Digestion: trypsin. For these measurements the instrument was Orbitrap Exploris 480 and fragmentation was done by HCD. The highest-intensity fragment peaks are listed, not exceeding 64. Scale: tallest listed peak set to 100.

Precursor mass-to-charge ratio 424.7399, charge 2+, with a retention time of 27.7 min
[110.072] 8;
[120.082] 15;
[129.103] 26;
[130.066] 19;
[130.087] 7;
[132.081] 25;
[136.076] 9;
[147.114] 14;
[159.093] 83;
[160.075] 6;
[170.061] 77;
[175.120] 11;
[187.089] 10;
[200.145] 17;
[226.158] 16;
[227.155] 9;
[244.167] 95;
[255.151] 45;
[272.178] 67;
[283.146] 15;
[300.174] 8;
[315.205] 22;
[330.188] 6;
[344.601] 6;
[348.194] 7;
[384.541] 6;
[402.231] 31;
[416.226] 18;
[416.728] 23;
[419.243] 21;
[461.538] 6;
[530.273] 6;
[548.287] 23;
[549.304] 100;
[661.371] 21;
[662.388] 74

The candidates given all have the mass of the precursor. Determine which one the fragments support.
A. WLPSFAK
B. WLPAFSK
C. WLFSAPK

Pick C, WLFSAPK. Matched fragment ions of the b and y series: 4 for A, 4 for B and 7 for C.

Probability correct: 0.99
Fragment matches: y1 (147.11); y2 (244.17); y3 (315.21); y4 (402.23); y5 (549.30); y6 (662.39); b2 (300.17); y1-18 (129.10); y1-17 (130.09); y2-18 (226.16); a2 (272.18); a3 (419.24); p-17^2 (416.23); LFS internal (348.19); imm(F) (120.08); imm(W) (159.09)